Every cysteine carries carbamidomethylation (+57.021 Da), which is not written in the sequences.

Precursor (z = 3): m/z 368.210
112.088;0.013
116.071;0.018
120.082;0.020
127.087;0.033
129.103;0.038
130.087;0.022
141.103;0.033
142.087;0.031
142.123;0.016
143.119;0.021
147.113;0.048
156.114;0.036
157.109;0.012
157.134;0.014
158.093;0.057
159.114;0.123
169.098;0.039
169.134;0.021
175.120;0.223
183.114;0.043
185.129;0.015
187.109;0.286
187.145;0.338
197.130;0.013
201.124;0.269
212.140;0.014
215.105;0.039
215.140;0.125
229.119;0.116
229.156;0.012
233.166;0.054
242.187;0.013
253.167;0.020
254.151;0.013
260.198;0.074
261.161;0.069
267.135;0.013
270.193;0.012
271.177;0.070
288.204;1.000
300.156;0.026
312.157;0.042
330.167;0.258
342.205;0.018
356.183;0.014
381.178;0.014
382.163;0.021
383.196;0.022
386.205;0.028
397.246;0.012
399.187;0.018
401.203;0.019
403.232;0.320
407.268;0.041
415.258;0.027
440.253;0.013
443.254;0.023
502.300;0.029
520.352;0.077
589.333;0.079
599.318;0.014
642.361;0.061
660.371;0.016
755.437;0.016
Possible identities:
  TLDLASVDLR: 99%
Monoisotopic mass: 1101.6030 Da
Matched intensity: 80%
Source protein: Cerebral dopamine neurotrophic factor (CDNF, Q49AH0)
Position in protein: 131-140
Organism: Homo sapiens
Neutral mass: 1101.608 Da
Ions assigned:
112.088	R-NH3 immonium
157.109	y1-H2O
157.134	internal LA-CO
158.093	y1-NH3
159.114	internal SV-CO
169.098	internal SV-H2O
175.120	y1
185.129	internal LA
187.109	internal SV
187.145	a2
197.130	b2-H2O
201.124	internal LD-CO
215.105	internal VD
215.140	b2
229.119	internal LD
270.193	y2-H2O
271.177	y2-NH3
288.204	y2
300.156	internal DLA
312.157	b3-H2O
330.167	b3
342.205	internal LDL
386.205	y3-NH3
403.232	y3
415.258	a4
443.254	b4
502.300	y4
589.333	y5
642.361	y6-H2O
660.371	y6
755.437	y7-H2O

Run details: This sample is of Homo sapiens origin. For digestion, trypsin was used. Acquired with HCD fragmentation.